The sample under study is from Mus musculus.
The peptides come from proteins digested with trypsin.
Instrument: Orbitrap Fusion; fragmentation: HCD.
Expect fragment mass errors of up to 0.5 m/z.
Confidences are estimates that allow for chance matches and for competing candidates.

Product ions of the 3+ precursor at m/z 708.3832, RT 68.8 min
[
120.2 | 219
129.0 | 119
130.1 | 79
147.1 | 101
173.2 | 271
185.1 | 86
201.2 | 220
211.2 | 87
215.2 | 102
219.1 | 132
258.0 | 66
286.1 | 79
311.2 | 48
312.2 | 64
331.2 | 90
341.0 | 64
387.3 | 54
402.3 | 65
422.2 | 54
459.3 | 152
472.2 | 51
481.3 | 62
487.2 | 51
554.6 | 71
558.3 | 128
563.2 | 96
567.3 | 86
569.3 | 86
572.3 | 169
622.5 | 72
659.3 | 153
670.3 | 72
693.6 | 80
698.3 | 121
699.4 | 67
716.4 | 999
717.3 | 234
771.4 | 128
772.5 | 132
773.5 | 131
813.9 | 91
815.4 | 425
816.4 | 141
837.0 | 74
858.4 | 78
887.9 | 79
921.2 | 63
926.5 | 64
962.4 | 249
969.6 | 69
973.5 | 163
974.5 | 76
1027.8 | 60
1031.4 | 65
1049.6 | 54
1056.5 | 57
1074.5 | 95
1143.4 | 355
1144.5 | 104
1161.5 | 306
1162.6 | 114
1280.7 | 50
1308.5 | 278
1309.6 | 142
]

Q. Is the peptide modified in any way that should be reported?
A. None.

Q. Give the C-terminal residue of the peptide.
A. It is lysine (K).

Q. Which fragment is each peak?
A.
y(1) +K	147.1
y(3) +LA	331.2
y(4) +A	402.3
y(5) +G	459.3
y(6) +V	558.3
y(7) +T	659.3
y(8) +G	716.4
y(9) +V	815.4
y(10) +F	962.4
y(11) +S	1049.6
y(18) 2+	926.5
b(6)	670.3
b(7) +T	771.4
b(8) +S	858.4
b(9) +D	973.5
b(9) 2+	487.2
b(10) +T	1074.5
b(11) +S	1161.5
b(12) +F	1308.5
y(1)-H2O	129.0
y(8)-H2O	698.3
y(11)-H2O	1031.4
b(10)-H2O	1056.5
b(11)-H2O	1143.4
b(11)-H2O 2+	572.3
b(18)-H2O 2+	887.9
a(2)	173.2
y(12)-NH3 2+ or y(12)-H2O 2+	567.3
imm(F)	120.2
y(8) M+1	717.3
y(9) M+1	816.4
b(9) M+1	974.5
b(11)-H2O M+1	1144.5
b(11) M+1	1162.6
b(12) M+1	1309.6

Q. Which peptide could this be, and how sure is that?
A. SLAERLTSDTSFVGTVGALAK (confidence 0.99)

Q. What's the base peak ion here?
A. For m/z 716.4, the assignment is y(8): the last 8 residues (GTVGALAK), charge 1+.

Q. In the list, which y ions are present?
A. y1, y3, y4, y5, y6, y7, y8, y9, y10, y11 and y18.